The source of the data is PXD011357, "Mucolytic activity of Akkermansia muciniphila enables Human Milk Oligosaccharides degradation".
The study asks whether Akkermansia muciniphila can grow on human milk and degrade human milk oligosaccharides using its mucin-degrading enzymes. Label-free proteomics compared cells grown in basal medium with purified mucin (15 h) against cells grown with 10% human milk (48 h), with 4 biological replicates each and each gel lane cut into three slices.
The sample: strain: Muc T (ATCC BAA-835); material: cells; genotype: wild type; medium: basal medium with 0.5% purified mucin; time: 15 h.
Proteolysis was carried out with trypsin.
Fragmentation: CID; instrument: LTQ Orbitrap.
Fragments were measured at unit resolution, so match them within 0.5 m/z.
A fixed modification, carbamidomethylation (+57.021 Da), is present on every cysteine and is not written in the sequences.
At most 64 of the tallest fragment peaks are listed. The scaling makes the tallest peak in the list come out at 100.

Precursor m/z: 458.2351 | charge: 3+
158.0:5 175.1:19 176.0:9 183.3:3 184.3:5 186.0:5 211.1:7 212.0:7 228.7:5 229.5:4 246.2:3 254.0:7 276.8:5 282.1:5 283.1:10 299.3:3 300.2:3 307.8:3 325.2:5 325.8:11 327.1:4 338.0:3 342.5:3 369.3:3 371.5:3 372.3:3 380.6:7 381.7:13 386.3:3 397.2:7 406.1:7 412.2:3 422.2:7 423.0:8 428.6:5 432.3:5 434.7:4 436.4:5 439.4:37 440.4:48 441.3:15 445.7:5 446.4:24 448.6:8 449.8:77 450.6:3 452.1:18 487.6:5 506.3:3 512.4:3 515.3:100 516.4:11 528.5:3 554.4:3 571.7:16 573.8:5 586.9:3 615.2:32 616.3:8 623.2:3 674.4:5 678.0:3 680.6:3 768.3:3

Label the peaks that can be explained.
[(175.1, "y1 +R"), (432.3, "y3 +KE"), (674.4, "y5 +LE"), (449.8, "y7 2+ +SH"), (515.3, "y8 2+ +M"), (571.7, "y9 2+ +I"), (381.7, "y9 3+")]

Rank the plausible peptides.
ETIMSHLEKER, almost certain, 99%

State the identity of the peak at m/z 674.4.
For m/z 674.4, the assignment is y5: the last 5 residues (LEKER), charge 1+.

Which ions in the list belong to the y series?
y1, y3, y5, y7, y8 and y9.

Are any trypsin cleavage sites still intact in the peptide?
The missed-cleavage count is 1, with no cut after K9.